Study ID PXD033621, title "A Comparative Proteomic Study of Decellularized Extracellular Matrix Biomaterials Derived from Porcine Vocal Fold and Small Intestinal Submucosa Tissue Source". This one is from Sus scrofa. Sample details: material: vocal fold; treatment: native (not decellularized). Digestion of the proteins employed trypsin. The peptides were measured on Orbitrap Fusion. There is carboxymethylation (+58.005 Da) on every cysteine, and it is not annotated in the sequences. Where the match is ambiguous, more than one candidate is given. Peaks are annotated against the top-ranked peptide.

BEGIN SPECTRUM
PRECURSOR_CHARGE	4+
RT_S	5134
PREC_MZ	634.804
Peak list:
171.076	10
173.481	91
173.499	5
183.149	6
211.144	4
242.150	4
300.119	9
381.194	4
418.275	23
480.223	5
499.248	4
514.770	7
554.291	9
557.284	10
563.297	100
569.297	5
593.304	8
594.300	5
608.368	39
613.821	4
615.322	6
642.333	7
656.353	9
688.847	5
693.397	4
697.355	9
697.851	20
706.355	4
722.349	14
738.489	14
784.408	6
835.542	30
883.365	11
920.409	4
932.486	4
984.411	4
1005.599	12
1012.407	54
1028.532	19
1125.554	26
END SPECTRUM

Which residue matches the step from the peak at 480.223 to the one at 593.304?
The interval measures 113.081 and matches leucine or isoleucine (L/I), residue mass 113.084.

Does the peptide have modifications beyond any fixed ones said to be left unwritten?
No, none.

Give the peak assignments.
242.150 [internal LQ], 480.223 [b5+], 514.770 [y8++], 554.291 [y9-H2O++], 557.284 [y4+], 563.297 [y9++], 593.304 [b6+], 613.821 [y10++], 642.333 [y11++], 656.353 [y5+], 697.355 [y12-H2O++], 697.851 [y12-NH3++], 706.355 [y12++], 722.349 [b7+], 784.408 [y6+], 883.365 [b8+], 984.411 [a9+], 1012.407 [b9+], 1028.532 [y8+]

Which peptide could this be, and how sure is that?
GADVHLECELQGTPPFQVSWHK - 99%

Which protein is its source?
Titin (A0A480SN35), residues 2880 to 2901; the same sequence is also encoded elsewhere (other genes: 1).